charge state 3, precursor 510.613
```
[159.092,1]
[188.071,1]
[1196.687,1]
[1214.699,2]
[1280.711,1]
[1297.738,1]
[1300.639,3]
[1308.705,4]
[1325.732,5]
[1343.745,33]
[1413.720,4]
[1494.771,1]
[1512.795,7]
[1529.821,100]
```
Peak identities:
immonium W 159.09
b9 1196.69
a10 1297.74
y9-NH3 1300.64
b10-NH3 1308.71
b10 1325.73
y10-NH3 1413.72
precursor 1529.82
Peptide call: VIRERKEREEW - 60%

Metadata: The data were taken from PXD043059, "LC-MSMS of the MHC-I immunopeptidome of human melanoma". Sample species: Homo sapiens. No protease was used to prepare these peptides. Note that the instrument was orbitrap.